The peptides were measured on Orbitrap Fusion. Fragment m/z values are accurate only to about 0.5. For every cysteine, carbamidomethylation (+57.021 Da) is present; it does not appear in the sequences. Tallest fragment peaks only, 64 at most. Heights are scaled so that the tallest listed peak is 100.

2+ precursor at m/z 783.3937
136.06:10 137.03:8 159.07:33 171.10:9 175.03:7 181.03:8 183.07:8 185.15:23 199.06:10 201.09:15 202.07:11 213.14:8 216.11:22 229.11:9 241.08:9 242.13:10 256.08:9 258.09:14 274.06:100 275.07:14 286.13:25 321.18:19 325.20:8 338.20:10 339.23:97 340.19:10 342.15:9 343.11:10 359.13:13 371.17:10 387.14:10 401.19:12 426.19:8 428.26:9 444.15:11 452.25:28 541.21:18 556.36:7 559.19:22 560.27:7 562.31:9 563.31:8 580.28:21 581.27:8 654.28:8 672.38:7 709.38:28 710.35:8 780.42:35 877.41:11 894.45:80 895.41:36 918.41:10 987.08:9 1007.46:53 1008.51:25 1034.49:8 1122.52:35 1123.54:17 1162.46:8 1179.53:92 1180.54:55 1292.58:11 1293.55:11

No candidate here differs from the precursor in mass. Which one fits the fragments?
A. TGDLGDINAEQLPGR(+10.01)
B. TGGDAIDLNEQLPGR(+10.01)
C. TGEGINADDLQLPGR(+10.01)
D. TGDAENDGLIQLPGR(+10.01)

The answer is TGDLGDINAEQLPGR(+10.01), option A. Matching the b and y ions to the spectrum gives 18 for A, 8 for B, 6 for C and 8 for D.

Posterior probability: 99%
Fragment assignments:
- 159.07: b2
- 185.15: y1
- 242.13: y2
- 256.08: b3-H2O
- 274.06: b3
- 321.18: y3-H2O
- 339.23: y3
- 359.13: a4
- 387.14: b4
- 426.19: b5-H2O
- 444.15: b5
- 452.25: y4
- 541.21: b6-H2O
- 559.19: b6
- 560.27: b6 iso1
- 562.31: y5-H2O
- 580.28: y5
- 654.28: b7-H2O
- 672.38: b7
- 709.38: y6
- 710.35: y6 iso1
- 780.42: y7
- 877.41: y8-NH3
- 894.45: y8
- 895.41: y8 iso1
- 1007.46: y9
- 1008.51: y9 iso1
- 1122.52: y10
- 1123.54: y10 iso1
- 1162.46: y11-NH3
- 1179.53: y11
- 1180.54: y11 iso1
- 1292.58: y12
- 1293.55: y12 iso1